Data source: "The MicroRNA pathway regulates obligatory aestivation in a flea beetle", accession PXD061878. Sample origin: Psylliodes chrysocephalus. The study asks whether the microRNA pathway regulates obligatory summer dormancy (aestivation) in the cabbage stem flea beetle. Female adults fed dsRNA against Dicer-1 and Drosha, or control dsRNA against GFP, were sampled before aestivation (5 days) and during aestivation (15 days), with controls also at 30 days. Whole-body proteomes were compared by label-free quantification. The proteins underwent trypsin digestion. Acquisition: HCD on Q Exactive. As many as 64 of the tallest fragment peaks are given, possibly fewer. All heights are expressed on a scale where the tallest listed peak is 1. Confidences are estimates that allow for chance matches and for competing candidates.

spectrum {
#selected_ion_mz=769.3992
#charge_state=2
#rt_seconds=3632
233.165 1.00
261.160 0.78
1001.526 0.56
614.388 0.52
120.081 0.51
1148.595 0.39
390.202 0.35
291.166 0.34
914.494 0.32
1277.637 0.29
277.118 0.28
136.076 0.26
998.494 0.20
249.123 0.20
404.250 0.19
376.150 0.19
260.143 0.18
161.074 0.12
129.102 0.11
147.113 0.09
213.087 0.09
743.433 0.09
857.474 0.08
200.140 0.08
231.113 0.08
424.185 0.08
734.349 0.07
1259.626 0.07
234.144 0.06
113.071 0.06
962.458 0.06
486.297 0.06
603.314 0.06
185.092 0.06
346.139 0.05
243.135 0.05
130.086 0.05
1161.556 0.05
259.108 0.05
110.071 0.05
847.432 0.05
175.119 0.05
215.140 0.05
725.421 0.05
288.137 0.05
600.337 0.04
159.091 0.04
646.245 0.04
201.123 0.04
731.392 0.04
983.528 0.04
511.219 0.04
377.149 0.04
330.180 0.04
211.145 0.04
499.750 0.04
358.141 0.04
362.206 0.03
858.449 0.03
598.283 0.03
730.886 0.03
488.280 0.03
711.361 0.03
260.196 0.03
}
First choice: LFEFSGNEPLLGSK
ID confidence: 99%
Modifications: none; Chemical formula: C71H108N16O22; Monoisotopic mass: 1536.7824 Da; Cleavages seen: 11 of 13; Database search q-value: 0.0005; Observed mass: 1536.784 Da; Order not fixed by the main ion series: L1-F2, P9-L10
Marked peaks:
immonium F 120.081
y1-H2O 129.102
y1-NH3 130.086
y1 147.113
internal-PL 211.145
a2 233.165
y2 234.144
internal-FE-CO 249.123
internal-FE-H2O 259.108
b2 261.160
internal-FE 277.118
y3 291.166
a3 362.206
b3 390.202
y4 404.250
internal-FEF 424.185
internal-FEFS 511.219
y6 614.388
y7-H2O 725.421
y7 743.433
y8 857.474
y9 914.494
y10 1001.526
y11 1148.595
y12-H2O 1259.626
y12 1277.637